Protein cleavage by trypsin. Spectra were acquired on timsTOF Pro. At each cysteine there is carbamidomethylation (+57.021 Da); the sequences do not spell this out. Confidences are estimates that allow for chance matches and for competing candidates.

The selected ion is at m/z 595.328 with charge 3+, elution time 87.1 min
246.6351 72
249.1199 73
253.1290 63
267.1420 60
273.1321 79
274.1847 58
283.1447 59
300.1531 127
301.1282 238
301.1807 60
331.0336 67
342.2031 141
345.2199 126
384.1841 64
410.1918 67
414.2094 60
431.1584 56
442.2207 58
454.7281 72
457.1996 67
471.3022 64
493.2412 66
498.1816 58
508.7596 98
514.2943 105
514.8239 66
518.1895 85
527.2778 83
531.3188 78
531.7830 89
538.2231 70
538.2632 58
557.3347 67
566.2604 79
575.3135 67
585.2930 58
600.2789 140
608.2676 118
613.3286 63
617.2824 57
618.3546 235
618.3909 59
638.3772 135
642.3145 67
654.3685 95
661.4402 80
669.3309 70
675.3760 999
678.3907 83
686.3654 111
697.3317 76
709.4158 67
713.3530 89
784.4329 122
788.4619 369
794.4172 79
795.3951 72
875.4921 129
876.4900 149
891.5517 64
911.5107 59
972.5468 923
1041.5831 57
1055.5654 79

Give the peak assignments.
{"y2": 274.1847, "y3": 345.2199, "y5": 531.3188, "y6": 618.3546, "y7": 675.3760, "y8": 788.4619, "y9": 875.4921, "y10": 972.5468, "b2": 301.1282, "b3": 414.2094, "b5": 642.3145, "b6": 713.3530, "y5-NH3": 514.2943, "b7-H2O": 794.4172, "b7-NH3": 795.3951, "a2": 273.1321, "int(LDA)": 300.1531}

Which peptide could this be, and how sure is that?
1. NWILDAVPSIGSSVAVR (confidence 99%)

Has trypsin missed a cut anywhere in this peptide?
No, none.